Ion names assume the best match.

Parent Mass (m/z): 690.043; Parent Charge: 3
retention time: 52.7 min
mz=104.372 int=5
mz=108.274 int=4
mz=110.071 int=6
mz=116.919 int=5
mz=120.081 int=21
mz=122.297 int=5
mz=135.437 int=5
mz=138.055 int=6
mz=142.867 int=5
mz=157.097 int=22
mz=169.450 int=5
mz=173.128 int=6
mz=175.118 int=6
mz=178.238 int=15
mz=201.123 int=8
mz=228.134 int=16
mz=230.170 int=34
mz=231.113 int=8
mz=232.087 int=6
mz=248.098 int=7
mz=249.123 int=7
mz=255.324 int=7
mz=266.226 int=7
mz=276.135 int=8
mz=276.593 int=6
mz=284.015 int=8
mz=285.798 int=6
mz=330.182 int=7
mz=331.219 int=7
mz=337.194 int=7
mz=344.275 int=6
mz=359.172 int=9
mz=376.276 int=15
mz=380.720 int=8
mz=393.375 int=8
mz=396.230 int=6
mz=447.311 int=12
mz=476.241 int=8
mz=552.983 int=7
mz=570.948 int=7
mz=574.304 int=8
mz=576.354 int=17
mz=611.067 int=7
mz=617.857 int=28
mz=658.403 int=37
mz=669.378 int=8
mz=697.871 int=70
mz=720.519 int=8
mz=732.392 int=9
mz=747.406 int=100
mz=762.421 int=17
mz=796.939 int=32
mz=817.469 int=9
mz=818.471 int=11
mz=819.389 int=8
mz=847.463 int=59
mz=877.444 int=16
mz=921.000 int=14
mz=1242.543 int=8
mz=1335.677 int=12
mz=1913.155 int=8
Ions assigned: {"y1 +K[TMT6plex]": 376.276, "y2 +A": 447.311, "y3 +E": 576.354, "y5 +AD": 762.421, "y6 +D": 877.444, "y7(2+) +K[TMT6plex]": 617.857, "y8(2+) +C[Carbamidomethyl]": 697.871, "y9(2+) +V": 747.406, "y10(2+) +V": 796.939, "y11(2+) +T": 847.463, "y12(2+) +F": 921.000, "b2 +VG": 157.097, "b3 +A": 228.134, "y4-18(2+)": 337.194, "internal TV-28": 173.128, "internal TV": 201.123, "internal FT-18": 231.113, "internal FT": 249.123, "internal GAF": 276.135, "internal VVC[Carbamidomethyl]": 359.172, "internal VC[Carbamidomethyl]K[TMT6plex]D": 732.392, "immonium F": 120.081, "tag ion": 230.170}
Top candidate: VGAFTVVC[Carbamidomethyl]K[TMT6plex]DADEAK[TMT6plex]
Confidence: secure
Molecular formula: C85[13C]8H152N20[15N]2O28S; Calculated mass: 2067.1076 Da; Matched intensity: 64%; Backbone bonds with an ion: 12 of 14; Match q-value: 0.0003; Taxon: Felis catus; Measured neutral mass: 2067.107 Da

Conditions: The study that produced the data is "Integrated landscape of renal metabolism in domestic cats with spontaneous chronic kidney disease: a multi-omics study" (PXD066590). Sample organism: Felis catus. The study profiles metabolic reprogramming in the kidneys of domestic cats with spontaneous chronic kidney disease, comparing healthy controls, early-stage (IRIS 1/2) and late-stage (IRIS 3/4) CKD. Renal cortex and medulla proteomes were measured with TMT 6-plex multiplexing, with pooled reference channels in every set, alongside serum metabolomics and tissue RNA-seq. Sample details: material: kidney medulla. Protease used: trypsin. The measurements were made on Orbitrap Fusion Lumos.